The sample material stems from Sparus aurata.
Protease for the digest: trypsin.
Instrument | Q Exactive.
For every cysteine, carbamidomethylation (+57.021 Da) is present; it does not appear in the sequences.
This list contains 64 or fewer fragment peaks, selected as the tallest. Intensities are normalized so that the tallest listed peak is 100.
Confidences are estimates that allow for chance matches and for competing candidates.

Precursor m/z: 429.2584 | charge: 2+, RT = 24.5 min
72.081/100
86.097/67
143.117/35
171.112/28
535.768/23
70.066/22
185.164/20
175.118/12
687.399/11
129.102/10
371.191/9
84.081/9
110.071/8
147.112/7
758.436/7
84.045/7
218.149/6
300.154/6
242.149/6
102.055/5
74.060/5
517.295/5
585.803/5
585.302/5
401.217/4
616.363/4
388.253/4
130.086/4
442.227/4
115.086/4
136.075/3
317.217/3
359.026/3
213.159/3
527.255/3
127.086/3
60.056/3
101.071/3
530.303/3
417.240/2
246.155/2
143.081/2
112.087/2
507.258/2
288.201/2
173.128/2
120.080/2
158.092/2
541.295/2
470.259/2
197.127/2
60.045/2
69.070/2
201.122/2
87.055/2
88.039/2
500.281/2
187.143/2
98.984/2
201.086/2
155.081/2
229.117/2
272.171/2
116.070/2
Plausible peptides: {"VAAVEAVAK": 0.99}
Elemental formula: C38H68N10O12; Precursor error: +0.5 ppm; Intensity explained: 54%; Cleavages seen: 8 of 8; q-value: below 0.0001; Taxon: Sparus aurata
Fragment annotation:
72.081  Imm-V
143.117  a2
171.112  b2
687.399  y7
129.102  y1-H2O
371.191  internal AAVE
84.081  Imm-K-NH3
147.112  y1
758.436  y8
84.045  Imm-E-H2O
218.149  y2
300.154  internal AVE
242.149  b3
102.055  Imm-E
517.295  y5
616.363  y6
388.253  y4
130.086  y1-NH3
115.086  internal AA-CO
317.217  y3
143.081  internal AA
541.295  b6
470.259  b5
201.122  y2-NH3
201.086  internal EA
229.117  internal VE